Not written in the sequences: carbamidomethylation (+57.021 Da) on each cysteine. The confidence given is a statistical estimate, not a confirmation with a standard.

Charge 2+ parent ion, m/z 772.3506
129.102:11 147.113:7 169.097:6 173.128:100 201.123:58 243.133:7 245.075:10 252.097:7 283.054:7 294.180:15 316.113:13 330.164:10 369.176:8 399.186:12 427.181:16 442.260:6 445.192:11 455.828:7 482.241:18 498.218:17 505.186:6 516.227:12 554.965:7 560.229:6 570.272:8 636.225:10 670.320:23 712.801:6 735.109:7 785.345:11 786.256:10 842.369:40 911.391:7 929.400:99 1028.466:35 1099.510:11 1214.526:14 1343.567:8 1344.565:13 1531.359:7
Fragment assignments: 147.113: y1 +K, 294.180: y2 +F, 482.241: y4 +GM, 670.320: y6 +TS, 785.345: y7 +D, 842.369: y8 +G, 929.400: y9 +S, 1028.466: y10 +V, 1099.510: y11 +A, 1214.526: y12 +D, 1343.567: y13 +E, 201.123: b2 +SL, 330.164: b3 +E, 445.192: b4 +D, 516.227: b5 +A, 129.102: y1-H2O, 911.391: y9-H2O, 427.181: b4-H2O, 498.218: b5-H2O, 173.128: a2, 243.133: int LE, 245.075: int ED, 316.113: int EDA, 1344.565: y13 M+1
Peptide matches: {"SLEDAVSGDTSGMFK": "99%"}
Modified residues: none; Chemical formula: C64H102N16O26S; Calculated mass: 1542.6872 Da; Bond coverage: 11 of 14; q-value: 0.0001; Species: Sparus aurata

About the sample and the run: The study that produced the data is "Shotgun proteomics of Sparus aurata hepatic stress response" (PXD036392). Biological source: Sparus aurata. Conditions of this sample: material: liver; trial: overcrowding; time: 54 days. Enzymatic digestion was performed using trypsin. Analysis was carried out on Q Exactive.